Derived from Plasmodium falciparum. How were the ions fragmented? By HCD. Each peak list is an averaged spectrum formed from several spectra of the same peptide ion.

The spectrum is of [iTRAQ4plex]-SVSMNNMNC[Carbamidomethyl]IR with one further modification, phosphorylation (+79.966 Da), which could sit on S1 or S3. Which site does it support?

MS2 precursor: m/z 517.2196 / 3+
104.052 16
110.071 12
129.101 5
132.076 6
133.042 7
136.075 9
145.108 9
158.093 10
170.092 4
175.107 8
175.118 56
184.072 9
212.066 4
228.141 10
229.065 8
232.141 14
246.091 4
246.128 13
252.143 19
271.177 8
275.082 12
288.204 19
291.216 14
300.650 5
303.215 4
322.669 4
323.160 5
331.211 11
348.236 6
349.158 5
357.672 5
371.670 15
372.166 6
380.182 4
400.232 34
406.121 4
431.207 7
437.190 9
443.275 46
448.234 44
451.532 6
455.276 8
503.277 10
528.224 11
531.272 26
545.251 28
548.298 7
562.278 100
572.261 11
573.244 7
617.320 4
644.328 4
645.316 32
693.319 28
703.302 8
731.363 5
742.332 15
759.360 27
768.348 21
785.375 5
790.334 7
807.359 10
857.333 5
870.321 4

The site of modification is S3; the peptide is [iTRAQ4plex]-SVS[Phospho]MNNMNC[Carbamidomethyl]IR. Checked against b1 at 232.141 and b2 at 331.211: S3 fits, no fit for S1.

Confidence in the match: near certain
Peak identities:
M immonium	104.052
C(cam) immonium	133.042
intact tag	145.108
y1-NH3	158.093
y1	175.118
b1	232.141
internal MN	246.091
y2-NH3	271.177
internal NC[Carbamidomethyl]	275.082
y2	288.204
a2	303.215
b2	331.211
b3-H3PO4	400.232
internal MNC[Carbamidomethyl]	406.121
y3-NH3	431.207
y3	448.234
b4-H3PO4	531.272
y4-NH3	545.251
y4	562.278
b5-H3PO4	645.316
y5	693.319
b6-H3PO4	759.360
y6-NH3	790.334
y6	807.359
b6	857.333